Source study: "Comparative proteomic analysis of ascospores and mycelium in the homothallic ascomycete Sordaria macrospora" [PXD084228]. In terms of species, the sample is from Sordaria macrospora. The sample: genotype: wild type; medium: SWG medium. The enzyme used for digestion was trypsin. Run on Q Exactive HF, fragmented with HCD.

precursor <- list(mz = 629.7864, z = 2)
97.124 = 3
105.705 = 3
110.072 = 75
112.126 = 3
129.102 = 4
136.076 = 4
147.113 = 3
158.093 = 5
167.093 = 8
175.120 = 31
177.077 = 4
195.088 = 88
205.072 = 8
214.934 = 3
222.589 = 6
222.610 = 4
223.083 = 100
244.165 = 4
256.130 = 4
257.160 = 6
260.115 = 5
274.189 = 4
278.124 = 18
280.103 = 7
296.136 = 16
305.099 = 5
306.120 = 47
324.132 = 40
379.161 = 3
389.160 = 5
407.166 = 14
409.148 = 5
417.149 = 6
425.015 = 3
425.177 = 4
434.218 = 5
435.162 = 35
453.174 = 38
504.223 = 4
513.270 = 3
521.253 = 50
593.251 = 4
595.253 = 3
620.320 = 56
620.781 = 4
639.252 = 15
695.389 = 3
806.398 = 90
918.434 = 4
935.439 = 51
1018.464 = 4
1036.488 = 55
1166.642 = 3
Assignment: [Formyl]-GHTEWVSC[Carbamidomethyl]VR
Estimated confidence: 0.90
Chemical formula: C53H79N17O17S
Theoretical neutral mass: 1257.5561 Da
Precursor error: +1.7 ppm
Share of listed intensity explained: 85%
Backbone bonds with an ion: 8 of 9
Taxon: Sordaria macrospora
Residues the ladder does not order: G1-H2
Peak labels:
imm H	110.072
y1-NH3	158.093
y1	175.120
a2	195.088
b2-H2O	205.072
b2	223.083
y2-NH3	257.160
y2	274.189
a3	296.136
b3-H2O	306.120
b3	324.132
a4	425.177
y3	434.218
b4-H2O	435.162
b4	453.174
y4-NH3	504.223
y4	521.253
y5	620.320
precursor-H2O++	620.781
b5	639.252
y6	806.398
y7	935.439
y8	1036.488